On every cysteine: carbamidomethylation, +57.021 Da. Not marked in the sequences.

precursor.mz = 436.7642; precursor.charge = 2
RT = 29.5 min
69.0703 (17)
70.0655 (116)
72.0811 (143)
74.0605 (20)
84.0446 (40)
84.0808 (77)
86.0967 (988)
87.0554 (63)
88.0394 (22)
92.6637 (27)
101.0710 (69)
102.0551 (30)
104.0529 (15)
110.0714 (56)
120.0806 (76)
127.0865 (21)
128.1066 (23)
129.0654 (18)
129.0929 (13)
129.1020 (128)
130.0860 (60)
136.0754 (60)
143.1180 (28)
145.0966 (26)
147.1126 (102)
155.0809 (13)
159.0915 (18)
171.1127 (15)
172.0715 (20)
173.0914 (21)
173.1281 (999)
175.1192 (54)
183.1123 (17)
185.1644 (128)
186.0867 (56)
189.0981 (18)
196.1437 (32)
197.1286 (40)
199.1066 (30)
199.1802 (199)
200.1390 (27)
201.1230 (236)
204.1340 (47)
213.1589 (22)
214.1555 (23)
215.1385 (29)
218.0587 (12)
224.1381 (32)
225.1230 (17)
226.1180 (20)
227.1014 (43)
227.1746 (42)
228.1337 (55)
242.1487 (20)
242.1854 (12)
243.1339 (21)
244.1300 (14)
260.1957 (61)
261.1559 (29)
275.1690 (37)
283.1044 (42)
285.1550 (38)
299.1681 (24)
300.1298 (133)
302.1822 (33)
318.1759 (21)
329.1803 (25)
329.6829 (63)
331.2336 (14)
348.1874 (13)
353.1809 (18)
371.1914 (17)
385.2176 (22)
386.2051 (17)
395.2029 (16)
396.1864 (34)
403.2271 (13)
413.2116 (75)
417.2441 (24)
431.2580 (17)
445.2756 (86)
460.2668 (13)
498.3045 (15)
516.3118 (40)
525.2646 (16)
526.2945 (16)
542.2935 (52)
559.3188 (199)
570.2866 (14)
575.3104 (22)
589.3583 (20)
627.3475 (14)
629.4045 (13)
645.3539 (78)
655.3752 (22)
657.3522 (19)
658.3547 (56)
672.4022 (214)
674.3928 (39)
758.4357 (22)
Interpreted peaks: y1 +K at 147.1126 | y2 +I at 260.1957 | y4 +GQ at 445.2756 | y5 +N at 559.3188 | y6 +I at 672.4022 | b2 +SL at 201.1230 | y1-18 at 129.1020 | y1-17 at 130.0860 | y2-18 at 242.1854 | y5-17 at 542.2935 | y6-17 at 655.3752 | b2-18 at 183.1123 | a2 at 173.1281 | internal-NG at 172.0715 | internal-GQ at 186.0867 | internal-LI-28 at 199.1802 | internal-IN-28 at 200.1390 | internal-QI-28 at 214.1555 | internal-LI at 227.1746 | internal-IN at 228.1337 | internal-QI at 242.1487 | internal-ING at 285.1550 | internal-GQI at 299.1681 | internal-NGQ at 300.1298 | internal-INGQ at 413.2116 | Imm-Q-17 at 84.0446 | Imm-K-17 at 84.0808 | Imm-L/I at 86.0967 | Imm-N at 87.0554 | Imm-Q at 101.0710
Proposed sequence: SLINGQIK
Certainty: 70%
Alternatives: SLLNNAIK, probability 10%; another sequence or form, probability 20%
The fragments do not clearly separate these candidates.

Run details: Material from Homo sapiens was analysed. Sample conditions: material: saliva. Peptides were produced with trypsin as the protease. MS/MS on Q Exactive, fragmentation by HCD.